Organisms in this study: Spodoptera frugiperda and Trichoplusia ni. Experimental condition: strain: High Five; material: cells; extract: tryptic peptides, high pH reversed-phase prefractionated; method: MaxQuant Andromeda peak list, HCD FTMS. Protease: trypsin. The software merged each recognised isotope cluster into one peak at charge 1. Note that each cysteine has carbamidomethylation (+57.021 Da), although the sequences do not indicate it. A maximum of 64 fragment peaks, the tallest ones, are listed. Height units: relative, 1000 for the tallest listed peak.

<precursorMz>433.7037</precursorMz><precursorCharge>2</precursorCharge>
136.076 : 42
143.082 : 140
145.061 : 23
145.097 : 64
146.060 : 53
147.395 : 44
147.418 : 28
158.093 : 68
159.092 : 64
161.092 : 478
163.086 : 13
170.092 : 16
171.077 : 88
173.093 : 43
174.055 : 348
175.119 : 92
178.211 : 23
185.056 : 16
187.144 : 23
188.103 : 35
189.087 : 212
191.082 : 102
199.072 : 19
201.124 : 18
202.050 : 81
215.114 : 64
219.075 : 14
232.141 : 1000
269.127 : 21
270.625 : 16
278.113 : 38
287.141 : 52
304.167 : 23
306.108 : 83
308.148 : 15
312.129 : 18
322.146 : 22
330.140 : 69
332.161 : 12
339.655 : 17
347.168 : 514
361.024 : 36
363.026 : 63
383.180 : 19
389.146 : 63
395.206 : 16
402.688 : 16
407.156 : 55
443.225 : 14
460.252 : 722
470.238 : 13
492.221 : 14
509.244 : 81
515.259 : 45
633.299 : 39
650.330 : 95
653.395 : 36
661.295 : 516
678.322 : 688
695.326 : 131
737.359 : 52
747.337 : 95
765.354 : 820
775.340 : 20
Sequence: TSW(+31.99)LDGR
Posterior probability: 90%
Mods: dioxidation on W3
Elemental formula: C36H55N11O14
Calculated mass: 865.3930 Da
Precursor mass error: -0.2 ppm
Cleavages seen: 6 of 6
Observed mass: 865.393 Da
Peaks accounted for:
y1 +R: 175.119
y2 +G: 232.141
y3 +D: 347.168
y4 +L: 460.252
y5 +W(+31.99): 678.322
y6 +S: 765.354
y6++: 383.180
b2 +TS: 189.087
b3 +W(+31.99): 407.156
y1-NH3: 158.093
y2-NH3: 215.114
y3-NH3: 330.140
y4-NH3: 443.225
y5-NH3: 661.295
y6-H2O: 747.337
b2-H2O: 171.077
b3-H2O: 389.146
a2: 161.092
internal SW(+31.99)-CO: 278.113
internal W(+31.99)L-CO: 304.167
internal SW(+31.99): 306.108
internal W(+31.99)L: 332.161
Imm-W: 159.092